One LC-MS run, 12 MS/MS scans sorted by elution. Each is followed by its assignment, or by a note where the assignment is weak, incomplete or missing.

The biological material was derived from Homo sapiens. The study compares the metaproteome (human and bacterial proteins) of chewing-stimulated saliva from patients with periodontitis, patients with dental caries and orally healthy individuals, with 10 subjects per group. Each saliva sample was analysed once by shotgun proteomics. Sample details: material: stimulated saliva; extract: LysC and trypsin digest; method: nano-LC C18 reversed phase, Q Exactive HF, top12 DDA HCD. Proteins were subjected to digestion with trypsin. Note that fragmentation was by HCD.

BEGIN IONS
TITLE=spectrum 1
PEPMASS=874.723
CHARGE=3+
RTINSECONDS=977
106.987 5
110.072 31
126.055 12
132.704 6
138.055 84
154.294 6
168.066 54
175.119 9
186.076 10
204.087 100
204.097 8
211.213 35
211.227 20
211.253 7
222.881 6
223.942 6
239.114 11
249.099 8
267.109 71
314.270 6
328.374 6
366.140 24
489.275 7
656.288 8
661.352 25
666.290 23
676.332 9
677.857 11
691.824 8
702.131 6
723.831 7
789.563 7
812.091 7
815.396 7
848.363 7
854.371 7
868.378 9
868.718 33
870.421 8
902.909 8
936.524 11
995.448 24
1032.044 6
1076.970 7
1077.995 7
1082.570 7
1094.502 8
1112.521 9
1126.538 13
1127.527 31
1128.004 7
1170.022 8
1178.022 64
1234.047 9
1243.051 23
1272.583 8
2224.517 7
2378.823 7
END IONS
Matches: {"HETTYGQTGEATGHGHSGHGQSTQR at M+1": 0.90}
PTMs: none; Bonds covered: 9 of 24
Fragment ions: {"110.072": "immonium H", "175.119": "y1", "239.114": "a2", "249.099": "b2-H2O", "267.109": "b2", "676.332": "y6", "723.831": "y14++", "868.378": "parent-H2O+++", "868.718": "parent-NH3+++", "870.421": "y8", "902.909": "y18++", "995.448": "y20++", "1076.970": "y21++", "1094.502": "y10", "1178.022": "y23++", "1234.047": "y24-NH3++"}

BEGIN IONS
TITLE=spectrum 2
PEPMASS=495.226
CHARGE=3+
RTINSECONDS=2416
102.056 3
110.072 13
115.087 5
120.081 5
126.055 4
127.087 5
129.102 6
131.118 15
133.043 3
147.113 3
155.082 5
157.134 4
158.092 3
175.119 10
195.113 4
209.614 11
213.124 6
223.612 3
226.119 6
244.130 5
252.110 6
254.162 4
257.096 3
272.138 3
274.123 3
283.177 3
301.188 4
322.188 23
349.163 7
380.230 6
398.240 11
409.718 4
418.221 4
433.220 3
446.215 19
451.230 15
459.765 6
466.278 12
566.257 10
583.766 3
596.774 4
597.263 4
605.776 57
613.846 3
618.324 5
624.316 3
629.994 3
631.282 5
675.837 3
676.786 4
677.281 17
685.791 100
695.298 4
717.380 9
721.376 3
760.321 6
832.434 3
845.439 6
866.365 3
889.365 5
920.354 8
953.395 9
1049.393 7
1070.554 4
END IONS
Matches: {"LC[Carbamidomethyl]TRSGNEDEFR": 0.99}
PTMs: carbamidomethylation on C2; Bonds covered: 9 of 11
Fragment ions: {"102.056": "immonium E", "120.081": "immonium F", "133.043": "immonium C(cam)", "158.092": "y1-NH3", "175.119": "y1", "226.119": "y3++", "274.123": "b2", "322.188": "y2", "433.220": "y3-H2O", "451.230": "y3", "566.257": "y4", "596.774": "y10-H2O++", "597.263": "y10-NH3++", "605.776": "y10++", "676.786": "y11-H2O++", "685.791": "y11++", "695.298": "y5", "866.365": "y7", "953.395": "y8"}

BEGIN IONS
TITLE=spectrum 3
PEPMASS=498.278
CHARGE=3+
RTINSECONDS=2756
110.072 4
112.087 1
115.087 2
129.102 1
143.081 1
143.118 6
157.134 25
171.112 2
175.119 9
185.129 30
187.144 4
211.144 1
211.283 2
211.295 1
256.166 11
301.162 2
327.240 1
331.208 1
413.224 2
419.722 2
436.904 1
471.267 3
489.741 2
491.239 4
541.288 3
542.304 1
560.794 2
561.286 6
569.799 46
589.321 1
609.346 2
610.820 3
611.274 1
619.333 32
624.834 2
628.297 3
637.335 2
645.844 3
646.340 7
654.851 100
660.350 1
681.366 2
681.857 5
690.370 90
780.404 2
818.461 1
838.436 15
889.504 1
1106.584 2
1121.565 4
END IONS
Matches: {"IAAVGSRPIHC[Carbamidomethyl]GVR": 0.99}
PTMs: carbamidomethylation on C11; Bonds covered: 10 of 13
Fragment ions: {"110.072": "immonium H", "112.087": "immonium R-NH3", "115.087": "int(AA-CO)", "143.081": "int(AA)", "143.118": "int(AV-CO)", "157.134": "a2", "171.112": "int(AV)", "175.119": "y1", "185.129": "b2", "211.144": "int(PI)", "256.166": "b3", "301.162": "int(GSR)", "331.208": "y3", "413.224": "y11+++", "419.722": "y7++", "436.904": "y12+++", "491.239": "y4", "541.288": "y9++", "560.794": "y10-H2O++", "561.286": "y10-NH3++", "569.799": "y10++", "610.820": "y11-NH3++", "611.274": "y5-NH3", "619.333": "y11++", "628.297": "y5", "645.844": "y12-H2O++", "646.340": "y12-NH3++", "654.851": "y12++", "681.366": "y13-H2O++", "681.857": "y13-NH3++", "690.370": "y13++", "838.436": "y7", "1121.565": "y10-NH3"}

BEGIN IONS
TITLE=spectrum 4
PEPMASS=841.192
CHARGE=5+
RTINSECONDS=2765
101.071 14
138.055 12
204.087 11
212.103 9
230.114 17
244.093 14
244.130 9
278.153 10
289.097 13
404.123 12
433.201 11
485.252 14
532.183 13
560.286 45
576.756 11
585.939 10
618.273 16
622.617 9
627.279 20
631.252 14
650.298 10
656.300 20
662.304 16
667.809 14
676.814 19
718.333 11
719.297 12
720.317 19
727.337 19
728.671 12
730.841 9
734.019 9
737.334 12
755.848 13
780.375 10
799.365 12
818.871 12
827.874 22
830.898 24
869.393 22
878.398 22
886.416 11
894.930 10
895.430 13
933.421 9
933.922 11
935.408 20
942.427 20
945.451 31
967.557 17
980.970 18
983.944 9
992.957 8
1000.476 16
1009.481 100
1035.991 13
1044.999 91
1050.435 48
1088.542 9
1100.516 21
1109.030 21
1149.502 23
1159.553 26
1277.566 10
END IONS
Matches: {"EQDRAHQTGETVTGSGTQTQAGATQTVEQDSSHQTGRTSK at M+1": 0.80, "EQDRAHQTGETVTGSGTQ[Deamidated]TQAGATQTVEQDSSHQTGRTSK": 0.05}
Fragment ions (first sequence): {"101.071": "immonium Q", "230.114": "a2", "244.093": "int(QD)", "433.201": "b7++", "576.756": "b10++", "585.939": "b17+++", "618.273": "b11-H2O++", "627.279": "b11++", "662.304": "b19+++", "667.809": "b12-H2O++", "676.814": "b12++", "718.333": "b13-H2O++", "727.337": "b13++", "728.671": "b21+++", "730.841": "y13++", "737.334": "b6", "755.848": "b14++", "780.375": "y14++", "799.365": "b15++", "818.871": "b16-H2O++", "827.874": "b16++", "830.898": "y15++", "869.393": "b17-H2O++", "878.398": "b17++", "886.416": "y16-NH3++", "894.930": "y16++", "895.430": "y16++ isotope", "933.421": "b18-H2O++", "933.922": "b18-NH3++", "942.427": "b18++", "945.451": "y17++", "980.970": "y18++", "983.944": "b19-H2O++", "992.957": "b19++", "1000.476": "y19-H2O++", "1009.481": "y19++", "1035.991": "y20-H2O++", "1044.999": "y20++", "1088.542": "y10", "1100.516": "y21-NH3++", "1109.030": "y21++", "1159.553": "y22++"}

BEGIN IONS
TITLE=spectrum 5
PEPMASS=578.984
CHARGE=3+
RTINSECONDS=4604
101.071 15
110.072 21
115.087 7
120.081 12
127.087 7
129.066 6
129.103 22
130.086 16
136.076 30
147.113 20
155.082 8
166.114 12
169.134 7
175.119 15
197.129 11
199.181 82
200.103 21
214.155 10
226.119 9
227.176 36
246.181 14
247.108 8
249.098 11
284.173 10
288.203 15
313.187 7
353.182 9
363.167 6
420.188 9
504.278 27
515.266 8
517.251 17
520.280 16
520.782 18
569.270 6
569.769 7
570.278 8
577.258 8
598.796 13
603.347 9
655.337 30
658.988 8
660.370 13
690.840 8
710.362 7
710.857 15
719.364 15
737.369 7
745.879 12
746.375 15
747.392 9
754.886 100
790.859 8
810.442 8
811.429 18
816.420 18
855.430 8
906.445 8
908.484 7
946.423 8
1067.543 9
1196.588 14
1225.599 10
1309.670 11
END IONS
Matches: {"LLAQIQ[Deamidated]QERPLC[Carbamidomethyl]HK": 0.95}
PTMs: deamidation on Q6 and carbamidomethylation on C12; Bonds covered: 9 of 13
Fragment ions: {"101.071": "immonium Q", "110.072": "immonium H", "129.103": "y1-H2O", "130.086": "y1-NH3", "147.113": "y1", "199.181": "a2", "200.103": "int(AQ)", "227.176": "b2", "284.173": "y2", "313.187": "int(LAQ)", "598.796": "y9++", "655.337": "y10++", "710.362": "y11-H2O++", "710.857": "y11-NH3++", "719.364": "y11++", "745.879": "y12-H2O++", "746.375": "y12-NH3++", "754.886": "y12++", "810.442": "y6", "811.429": "y13++", "1067.543": "y8", "1196.588": "y9", "1309.670": "y10"}

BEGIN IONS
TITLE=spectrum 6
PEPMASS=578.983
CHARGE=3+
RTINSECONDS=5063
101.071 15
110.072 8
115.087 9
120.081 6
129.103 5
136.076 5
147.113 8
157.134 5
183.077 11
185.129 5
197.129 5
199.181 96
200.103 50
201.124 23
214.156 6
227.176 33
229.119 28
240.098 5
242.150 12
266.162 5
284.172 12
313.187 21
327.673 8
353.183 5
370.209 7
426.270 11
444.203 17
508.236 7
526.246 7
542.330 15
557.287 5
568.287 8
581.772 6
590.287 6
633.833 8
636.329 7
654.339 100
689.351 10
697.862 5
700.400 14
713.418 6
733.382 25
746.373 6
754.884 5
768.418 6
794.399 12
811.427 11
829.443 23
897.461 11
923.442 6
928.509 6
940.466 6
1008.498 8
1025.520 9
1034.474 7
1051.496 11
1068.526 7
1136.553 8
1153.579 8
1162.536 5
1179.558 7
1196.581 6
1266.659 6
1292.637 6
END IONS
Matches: {"LLAQIQQER[Deamidated]PLC[Carbamidomethyl]HK": 0.98}
PTMs: citrullination on R9 and carbamidomethylation on C12; Bonds covered: 11 of 13
Fragment ions: {"101.071": "immonium Q", "110.072": "immonium H", "129.103": "y1-H2O", "147.113": "y1", "157.134": "int(LA-CO)", "185.129": "int(LA)", "199.181": "a2", "200.103": "int(AQ)", "214.156": "int(QI-CO)", "227.176": "b2", "242.150": "int(QI)", "266.162": "y2-H2O", "284.172": "y2", "313.187": "int(LAQ)", "327.673": "y5++", "370.209": "int(QIQ)", "426.270": "b4", "444.203": "y3", "508.236": "int(PLC[Carbamidomethyl]H)", "557.287": "y4", "590.287": "y9-NH3++", "654.339": "y5", "746.373": "y12-NH3++", "754.884": "y12++", "794.399": "y6-NH3", "811.427": "y6", "923.442": "y7-NH3", "940.466": "y7", "1051.496": "y8-NH3", "1068.526": "y8", "1179.558": "y9-NH3", "1196.581": "y9", "1292.637": "y10-NH3"}

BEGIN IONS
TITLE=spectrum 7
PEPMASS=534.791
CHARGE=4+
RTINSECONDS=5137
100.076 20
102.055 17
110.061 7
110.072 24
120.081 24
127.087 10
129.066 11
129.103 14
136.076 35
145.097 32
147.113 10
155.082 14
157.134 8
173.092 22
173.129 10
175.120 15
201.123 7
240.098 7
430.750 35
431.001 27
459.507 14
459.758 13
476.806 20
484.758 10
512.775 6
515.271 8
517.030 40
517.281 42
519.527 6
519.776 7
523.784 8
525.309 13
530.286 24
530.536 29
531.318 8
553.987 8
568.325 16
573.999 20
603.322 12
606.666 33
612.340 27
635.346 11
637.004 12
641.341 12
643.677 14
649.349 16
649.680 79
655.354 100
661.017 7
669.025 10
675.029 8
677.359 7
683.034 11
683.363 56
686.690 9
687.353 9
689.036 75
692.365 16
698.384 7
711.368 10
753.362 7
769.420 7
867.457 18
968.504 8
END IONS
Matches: {"ATEDEYYRRPLQVLRAR": 0.90}
PTMs: none; Bonds covered: 6 of 16
Fragment ions: {"102.055": "immonium E", "136.076": "immonium Y", "145.097": "a2", "155.082": "b2-H2O", "173.092": "b2", "175.120": "y1", "459.507": "y14++++", "459.758": "y14++++ isotope", "476.806": "y8++", "517.030": "y16++++", "517.281": "y16++++ isotope", "530.286": "parent-H2O++++", "530.536": "parent-NH3++++", "573.999": "y13+++", "612.340": "y14+++", "655.354": "y15+++", "689.036": "y16+++", "753.362": "b12-NH3++"}

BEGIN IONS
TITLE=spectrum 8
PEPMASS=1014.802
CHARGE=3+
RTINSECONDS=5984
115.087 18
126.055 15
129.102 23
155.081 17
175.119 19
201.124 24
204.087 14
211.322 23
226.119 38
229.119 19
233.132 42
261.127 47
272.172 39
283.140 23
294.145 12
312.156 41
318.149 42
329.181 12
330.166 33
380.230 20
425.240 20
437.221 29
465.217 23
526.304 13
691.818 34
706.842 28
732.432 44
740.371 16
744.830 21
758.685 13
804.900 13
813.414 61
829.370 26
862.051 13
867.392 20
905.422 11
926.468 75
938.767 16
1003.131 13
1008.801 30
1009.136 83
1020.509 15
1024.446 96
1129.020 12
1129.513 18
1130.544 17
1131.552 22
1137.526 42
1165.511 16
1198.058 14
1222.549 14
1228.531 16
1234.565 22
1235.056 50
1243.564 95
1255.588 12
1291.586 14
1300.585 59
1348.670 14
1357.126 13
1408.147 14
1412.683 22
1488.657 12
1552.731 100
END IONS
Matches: {"EVTINPDTTC[Carbamidomethyl]GNDWVC[Carbamidomethyl]EHRWRQIR": 0.90}
PTMs: carbamidomethylation on C10 and carbamidomethylation on C16; Bonds covered: 8 of 23
Fragment ions: {"175.119": "y1", "201.124": "a2", "229.119": "b2", "312.156": "b3-H2O", "329.181": "int(TIN)", "330.166": "b3", "425.240": "b4-H2O", "526.304": "y7++", "804.900": "y11-NH3++", "813.414": "y11++", "938.767": "y22+++", "1008.801": "parent-H2O+++", "1009.136": "parent-NH3+++", "1129.020": "y17-NH3++", "1129.513": "y17-NH3++ isotope", "1137.526": "y17++", "1234.565": "y19-H2O++", "1235.056": "y19-NH3++", "1243.564": "y19++", "1291.586": "y20-H2O++", "1300.585": "y20++", "1357.126": "y21++"}

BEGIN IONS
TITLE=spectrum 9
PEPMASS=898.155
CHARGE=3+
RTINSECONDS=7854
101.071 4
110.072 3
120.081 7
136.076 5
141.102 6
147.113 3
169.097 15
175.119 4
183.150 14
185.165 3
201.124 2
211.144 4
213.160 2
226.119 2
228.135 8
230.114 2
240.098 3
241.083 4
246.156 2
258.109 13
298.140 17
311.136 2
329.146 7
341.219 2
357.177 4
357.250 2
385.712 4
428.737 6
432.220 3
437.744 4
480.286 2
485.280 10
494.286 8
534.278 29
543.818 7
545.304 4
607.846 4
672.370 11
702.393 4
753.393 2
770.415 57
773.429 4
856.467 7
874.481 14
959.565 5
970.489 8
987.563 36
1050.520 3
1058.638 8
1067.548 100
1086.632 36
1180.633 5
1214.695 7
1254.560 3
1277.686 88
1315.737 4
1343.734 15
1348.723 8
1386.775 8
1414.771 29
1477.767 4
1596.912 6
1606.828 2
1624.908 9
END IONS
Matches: {"VIRGFEATLVQEAPIPAEPGALQER at M+1": 0.90}
PTMs: none; Bonds covered: 16 of 24
Fragment ions: {"101.071": "immonium Q", "120.081": "immonium F", "141.102": "int(AP-CO)", "169.097": "int(AP)", "175.119": "y1", "183.150": "int(PI-CO)", "185.165": "a2", "211.144": "int(PI)", "213.160": "b2", "226.119": "int(PGA)", "228.135": "int(VQ)", "230.114": "int(QE-CO)", "240.098": "int(QE-H2O)", "258.109": "int(QE)", "298.140": "int(EAP)", "311.136": "int(QEA-H2O)", "329.146": "int(QEA)", "341.219": "int(LVQ)", "357.177": "int(VQE)", "385.712": "y7++", "428.737": "b8-H2O++", "432.220": "y3", "437.744": "b8++", "485.280": "b9-H2O++", "494.286": "b9++", "534.278": "y10++", "543.818": "b10++", "545.304": "y4", "607.846": "b11++", "672.370": "b12++", "702.393": "b6", "753.393": "y7-NH3", "770.415": "y7", "773.429": "b7", "856.467": "b8-H2O", "874.481": "b8", "959.565": "a9", "970.489": "y9", "987.563": "b9", "1050.520": "y10-NH3", "1058.638": "a10", "1067.548": "y10", "1086.632": "b10", "1180.633": "y11", "1214.695": "b11", "1277.686": "y12", "1315.737": "a12", "1343.734": "b12", "1348.723": "y13", "1386.775": "a13", "1414.771": "b13", "1477.767": "y14", "1596.912": "a15", "1624.908": "b15"}

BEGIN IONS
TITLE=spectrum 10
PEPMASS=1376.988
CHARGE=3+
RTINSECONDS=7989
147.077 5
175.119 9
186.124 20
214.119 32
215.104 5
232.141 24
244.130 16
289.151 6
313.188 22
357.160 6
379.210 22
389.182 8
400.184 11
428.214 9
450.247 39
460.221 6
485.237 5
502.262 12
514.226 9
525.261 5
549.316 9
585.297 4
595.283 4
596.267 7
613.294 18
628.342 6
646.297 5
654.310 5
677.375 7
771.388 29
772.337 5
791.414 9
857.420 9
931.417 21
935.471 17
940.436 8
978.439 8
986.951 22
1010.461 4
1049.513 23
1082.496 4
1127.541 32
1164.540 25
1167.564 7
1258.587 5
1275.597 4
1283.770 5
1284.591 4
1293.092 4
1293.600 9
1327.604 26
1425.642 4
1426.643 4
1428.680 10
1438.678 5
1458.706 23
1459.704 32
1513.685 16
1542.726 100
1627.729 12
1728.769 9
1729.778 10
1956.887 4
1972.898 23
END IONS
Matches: {"[Carbamyl]-WRQIRNMVNFRNVVDGQPFTNWYDNGSNQVAFGR": 0.90}
PTMs: carbamylation on the N-terminus; Bonds covered: 16 of 33
Fragment ions: {"175.119": "y1", "186.124": "int(VN-CO)", "214.119": "int(VN)", "215.104": "int(VD)", "232.141": "y2", "313.188": "int(NVV)", "379.210": "y3", "400.184": "int(VDGQ)", "428.214": "int(NVVD)", "450.247": "y4", "460.221": "int(PFTN)", "525.261": "y10++", "549.316": "y5", "646.297": "int(PFTNW)", "677.375": "y6", "791.414": "y7", "935.471": "y9", "978.439": "y17-NH3++", "986.951": "y17++", "1049.513": "y10", "1164.540": "y11", "1284.591": "y23-NH3++", "1293.092": "y23++", "1293.600": "y23++ isotope", "1327.604": "y12", "1513.685": "y13", "1542.726": "y27-NH3++", "1627.729": "y14", "1728.769": "y15", "1729.778": "y15 isotope", "1972.898": "y17"}

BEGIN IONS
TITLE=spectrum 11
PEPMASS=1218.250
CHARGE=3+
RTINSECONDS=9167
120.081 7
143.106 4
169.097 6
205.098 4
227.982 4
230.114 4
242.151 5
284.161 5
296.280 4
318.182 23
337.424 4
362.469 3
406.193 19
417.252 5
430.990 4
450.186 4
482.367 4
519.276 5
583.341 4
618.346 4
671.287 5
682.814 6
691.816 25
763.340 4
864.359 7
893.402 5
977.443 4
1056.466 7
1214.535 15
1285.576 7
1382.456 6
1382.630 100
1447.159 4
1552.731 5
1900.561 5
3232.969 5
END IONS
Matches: {"GFIVFNNDDWTFSLTLQTGLPAGTYC[Carbamidomethyl]DVISGDK at M+1": 0.35, "GFIVFNN[Deamidated]DDWTFSLTLQTGLPAGTYC[Carbamidomethyl]DVISGDK": 0.20, "GFIVFN[Deamidated]NDDWTFSLTLQTGLPAGTYC[Carbamidomethyl]DVISGDK": 0.20, "GFIVFNNDDWTFSLTLQ[Deamidated]TGLPAGTYC[Carbamidomethyl]DVISGDK": 0.10}
Fragment ions (first sequence): {"120.081": "immonium F", "169.097": "int(PA)", "205.098": "b2", "230.114": "int(QT)", "242.151": "int(LQ)", "318.182": "b3", "406.193": "y4", "417.252": "b4", "519.276": "y5", "618.346": "y6", "682.814": "y13-H2O++", "691.816": "y13++", "893.402": "y8", "1056.466": "y9", "1214.535": "y11", "1285.576": "y12", "1382.630": "y13", "1552.731": "y15"}

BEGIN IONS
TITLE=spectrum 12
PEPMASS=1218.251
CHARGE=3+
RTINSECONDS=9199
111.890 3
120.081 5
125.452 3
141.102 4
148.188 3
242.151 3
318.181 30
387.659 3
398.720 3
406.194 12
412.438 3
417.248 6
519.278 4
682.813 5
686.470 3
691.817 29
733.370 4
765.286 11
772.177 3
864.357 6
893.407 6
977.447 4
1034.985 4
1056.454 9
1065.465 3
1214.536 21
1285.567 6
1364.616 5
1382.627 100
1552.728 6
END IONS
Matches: {"GFIVFNNDDWTFSLTLQTGLPAGTYC[Carbamidomethyl]DVISGDK at M+1": 0.85}
PTMs: carbamidomethylation on C26; Bonds covered: 10 of 32
Fragment ions: {"120.081": "immonium F", "242.151": "int(LQ)", "318.181": "b3", "406.194": "y4", "417.248": "b4", "519.278": "y5", "682.813": "y13-H2O++", "691.817": "y13++", "733.370": "y7", "893.407": "y8", "1214.536": "y11", "1285.567": "y12", "1364.616": "y13-H2O", "1382.627": "y13", "1552.728": "y15"}